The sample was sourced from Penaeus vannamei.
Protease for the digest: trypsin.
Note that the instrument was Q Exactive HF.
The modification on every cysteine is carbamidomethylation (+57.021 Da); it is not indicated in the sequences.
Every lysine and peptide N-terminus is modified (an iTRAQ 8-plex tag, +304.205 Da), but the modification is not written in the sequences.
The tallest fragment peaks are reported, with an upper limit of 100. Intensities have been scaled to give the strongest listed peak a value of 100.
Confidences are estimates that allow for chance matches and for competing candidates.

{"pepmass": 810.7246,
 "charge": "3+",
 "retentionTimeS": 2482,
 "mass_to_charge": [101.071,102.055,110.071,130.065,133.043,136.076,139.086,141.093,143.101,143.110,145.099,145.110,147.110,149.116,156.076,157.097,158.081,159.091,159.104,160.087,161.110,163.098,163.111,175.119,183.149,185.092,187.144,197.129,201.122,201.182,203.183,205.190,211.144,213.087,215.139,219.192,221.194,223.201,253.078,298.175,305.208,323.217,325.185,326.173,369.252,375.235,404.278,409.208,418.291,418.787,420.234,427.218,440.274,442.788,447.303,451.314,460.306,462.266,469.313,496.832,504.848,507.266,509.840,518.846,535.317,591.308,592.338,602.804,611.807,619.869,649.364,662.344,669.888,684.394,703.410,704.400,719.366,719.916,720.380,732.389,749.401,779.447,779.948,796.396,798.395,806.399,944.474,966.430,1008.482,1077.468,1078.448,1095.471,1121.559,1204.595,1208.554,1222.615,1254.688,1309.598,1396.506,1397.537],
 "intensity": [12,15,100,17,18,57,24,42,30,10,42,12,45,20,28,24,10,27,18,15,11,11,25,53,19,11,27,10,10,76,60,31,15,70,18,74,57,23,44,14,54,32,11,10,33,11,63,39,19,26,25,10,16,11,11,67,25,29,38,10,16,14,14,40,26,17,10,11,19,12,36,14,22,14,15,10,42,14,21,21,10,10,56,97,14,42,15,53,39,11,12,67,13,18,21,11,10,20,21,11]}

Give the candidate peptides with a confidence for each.
* VMGGM[+15.9949]PDITIECSGAESSIR [99%]

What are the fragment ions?
102.06 imm. E | 133.04 imm. C(cam) | 175.12 y1 | 375.24 y3 | 404.28 b1 | 427.22 internal PDIT | 462.27 y4 | 535.32 b2 | 591.31 y5 | 592.34 b3 | 649.36 b4 | 662.34 y6 | 719.37 y7 | 796.40 b5 | 806.40 y8 | 944.47 b7-CH4SO | 966.43 y9 | 1008.48 b7 | 1077.47 y10-H2O | 1078.45 y10-NH3 | 1095.47 y10 | 1121.56 b8 | 1204.60 b9-H2O | 1208.55 y11 | 1222.62 b9 | 1309.60 y12

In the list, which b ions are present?
b1, b2, b3, b4, b5, b7, b8 and b9.

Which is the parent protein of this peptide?
Sorbitol dehydrogenase (C7M84_018759, A0A423SGQ4), residues 235 to 254.

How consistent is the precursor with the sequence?
The expected m/z is 810.7254, making the error -1.0 ppm.